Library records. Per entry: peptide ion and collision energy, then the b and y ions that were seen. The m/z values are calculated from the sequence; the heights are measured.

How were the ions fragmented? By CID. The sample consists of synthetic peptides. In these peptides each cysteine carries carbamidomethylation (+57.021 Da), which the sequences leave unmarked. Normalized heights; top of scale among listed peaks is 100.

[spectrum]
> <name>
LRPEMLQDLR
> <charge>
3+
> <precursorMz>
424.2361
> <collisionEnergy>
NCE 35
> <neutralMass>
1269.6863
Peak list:
175.119	3.4 <y1+>
184.126	0.1 <b3++>
202.119	0.3 <y3++>
248.648	1.0 <b4++>
266.148	18.8 <y4++>
270.192	6.1 <b2+>
288.203	13.7 <y2+>
314.168	19.5 <b5++>
322.690	17.0 <y5++>
367.245	1.1 <b3+>
370.710	93.0 <b6++>
388.210	3.5 <y6++>
403.230	46.1 <y3+>
434.739	32.9 <b7++>
492.253	10.2 <b8++>
496.288	7.8 <b4+>
501.258	11.0 <y8++>
531.289	100.0 <y4+>
548.795	3.0 <b9++>
579.308	0.9 <y9++>
627.328	47.3 <b5+>
644.373	10.9 <y5+>
740.412	11.5 <b6+>
775.413	0.6 <y6+>
868.471	0.1 <b7+>
983.498	0.1 <b8+>

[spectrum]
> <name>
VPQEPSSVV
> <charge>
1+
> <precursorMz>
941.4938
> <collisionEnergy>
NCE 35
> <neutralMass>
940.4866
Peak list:
325.187	3.7 <b3+>
391.219	0.3 <y4+>
454.230	34.1 <b4+>
488.271	53.9 <y5+>
551.282	2.7 <b5+>
617.314	6.7 <y6+>
638.314	7.1 <b6+>
725.346	24.4 <b7+>
745.373	5.0 <y7+>
824.415	100.0 <b8+>
842.425	34.3 <y8+>

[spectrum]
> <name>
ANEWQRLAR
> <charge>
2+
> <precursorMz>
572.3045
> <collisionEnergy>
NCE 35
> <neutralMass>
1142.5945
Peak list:
175.119	18.0 <y1+>
186.087	6.5 <b2+>
246.156	11.0 <y2+>
258.174	0.8 <y4++>
315.130	15.3 <b3+>
322.204	1.7 <y5++>
359.240	19.2 <y3+>
393.188	1.1 <b6++>
415.243	100.0 <y6++>
449.730	2.2 <b7++>
479.764	13.9 <y7++>
485.249	2.3 <b8++>
501.209	6.1 <b4+>
515.341	4.4 <y4+>
536.786	11.1 <y8++>
629.268	2.8 <b5+>
643.400	3.4 <y5+>
785.369	16.5 <b6+>
829.479	2.0 <y6+>
898.453	16.2 <b7+>
958.522	1.6 <y7+>
969.490	67.9 <b8+>